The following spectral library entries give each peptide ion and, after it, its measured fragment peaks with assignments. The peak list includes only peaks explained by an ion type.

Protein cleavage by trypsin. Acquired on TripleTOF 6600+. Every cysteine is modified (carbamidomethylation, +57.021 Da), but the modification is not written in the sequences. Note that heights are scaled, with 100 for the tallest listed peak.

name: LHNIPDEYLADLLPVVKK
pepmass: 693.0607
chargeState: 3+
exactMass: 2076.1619
mz: [129.1030,136.0730,251.1503,275.2062,300.1577,342.1996,410.2063,548.2770,570.3959,655.3635,683.4807,796.5642,819.4029,911.5843,982.4637,982.6347,1095.5453,1281.6332,1599.9084]
intensity: [8.0,35.9,43.8,8.0,8.0,12.0,12.0,23.9,100.0,19.9,19.9,12.0,27.9,31.9,31.9,65.2,15.9,15.9,20.2]
label: ["y1-H2O","Imm-Y","b2","y2","int LAD","int DLL","b7(2+)","b9(2+)","y5","y17(3+)","y6","y7","b7","y8","b8","y9","b9","b11","y14"]
How sure: 0.99